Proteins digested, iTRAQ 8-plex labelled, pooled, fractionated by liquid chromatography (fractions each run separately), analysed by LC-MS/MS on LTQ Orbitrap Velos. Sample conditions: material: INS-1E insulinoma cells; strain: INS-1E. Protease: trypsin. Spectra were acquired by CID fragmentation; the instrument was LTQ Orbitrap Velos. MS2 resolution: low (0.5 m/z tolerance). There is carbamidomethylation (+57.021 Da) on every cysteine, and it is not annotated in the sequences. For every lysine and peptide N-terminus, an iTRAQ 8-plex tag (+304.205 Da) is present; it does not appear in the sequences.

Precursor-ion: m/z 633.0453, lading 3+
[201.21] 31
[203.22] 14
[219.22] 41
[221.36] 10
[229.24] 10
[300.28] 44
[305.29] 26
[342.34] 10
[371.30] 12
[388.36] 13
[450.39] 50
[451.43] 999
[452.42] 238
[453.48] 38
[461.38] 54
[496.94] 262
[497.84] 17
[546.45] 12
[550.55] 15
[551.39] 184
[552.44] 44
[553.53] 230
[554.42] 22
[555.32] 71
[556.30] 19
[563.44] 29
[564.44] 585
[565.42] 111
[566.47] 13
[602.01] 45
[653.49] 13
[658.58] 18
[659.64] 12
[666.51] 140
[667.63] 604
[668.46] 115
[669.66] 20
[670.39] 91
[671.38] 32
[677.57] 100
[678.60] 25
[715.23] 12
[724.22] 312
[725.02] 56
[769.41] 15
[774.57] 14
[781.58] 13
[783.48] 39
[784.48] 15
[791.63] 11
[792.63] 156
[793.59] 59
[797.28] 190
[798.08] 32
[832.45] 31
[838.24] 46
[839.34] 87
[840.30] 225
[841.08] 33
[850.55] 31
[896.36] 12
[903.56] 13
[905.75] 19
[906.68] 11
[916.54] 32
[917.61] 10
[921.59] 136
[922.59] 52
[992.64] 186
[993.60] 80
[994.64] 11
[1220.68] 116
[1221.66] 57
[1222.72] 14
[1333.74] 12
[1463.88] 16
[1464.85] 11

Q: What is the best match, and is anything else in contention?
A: FVDPSAALDLLK (99%)

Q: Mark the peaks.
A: y1+ at 451.43, y2+ at 564.44, y3+ at 677.57, y4+ at 792.63, b2+ at 551.39, b3+ at 666.51, b5+ at 850.55, b6+ at 921.59, b6++ at 461.38, b7+ at 992.64, b7++ at 496.94, b8++ at 553.53, b9+ at 1220.68, b10++ at 667.63, b11++ at 724.22, b5-H2O+ at 832.45, b9-H2O++ at 602.01, b2+ 13C at 552.44, y2+ 13C at 565.42, y3+ 13C at 678.60, y4+ 13C at 793.59, b6+ 13C at 922.59, b7+ 13C at 993.60, b9+ 13C at 1221.66